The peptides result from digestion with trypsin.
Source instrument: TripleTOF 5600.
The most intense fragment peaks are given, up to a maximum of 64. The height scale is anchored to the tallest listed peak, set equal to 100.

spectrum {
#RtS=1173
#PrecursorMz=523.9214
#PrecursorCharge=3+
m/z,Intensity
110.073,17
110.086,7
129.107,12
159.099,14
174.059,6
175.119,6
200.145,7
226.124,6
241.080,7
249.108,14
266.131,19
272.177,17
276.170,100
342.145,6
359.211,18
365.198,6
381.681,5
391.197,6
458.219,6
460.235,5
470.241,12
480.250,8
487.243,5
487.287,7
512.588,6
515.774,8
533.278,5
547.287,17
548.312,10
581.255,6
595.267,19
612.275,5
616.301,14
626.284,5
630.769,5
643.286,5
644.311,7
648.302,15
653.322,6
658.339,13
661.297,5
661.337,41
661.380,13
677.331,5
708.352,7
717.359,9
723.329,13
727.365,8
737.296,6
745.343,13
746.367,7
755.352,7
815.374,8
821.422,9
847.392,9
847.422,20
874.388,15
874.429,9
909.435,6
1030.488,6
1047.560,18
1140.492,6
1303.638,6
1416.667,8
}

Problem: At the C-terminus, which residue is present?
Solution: It is arginine (R).

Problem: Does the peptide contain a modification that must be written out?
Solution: No, none.

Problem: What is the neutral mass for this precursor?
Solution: Evaluating 3 × (m/z − 1.00728) gives 1568.742 Da.

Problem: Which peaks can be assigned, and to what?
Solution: 175.119 (y1); 276.170 (y2); 391.197 (y3); 547.287 (y5); 661.337 (y6); 847.392 (y7); 266.131 (b2); 365.198 (b3); 595.267 (b5); 723.329 (b6); 909.435 (b7); 644.311 (y6-NH3); 708.352 (y12-NH3²⁺); 249.108 (b2-NH3); 110.073 (immonium H)

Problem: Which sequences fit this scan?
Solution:
1) HQVDDKWNGVDTR (0.99)

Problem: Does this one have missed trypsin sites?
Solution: 1 skipped, after K6.

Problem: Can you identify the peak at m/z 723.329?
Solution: m/z 723.329, ion b6, the first 6 residues (HQVDDK), charge 1+.

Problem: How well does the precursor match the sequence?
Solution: The theoretical m/z is 523.9183, which gives an error of +5.9 ppm.

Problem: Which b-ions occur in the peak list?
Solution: b2, b3, b5, b6 and b7.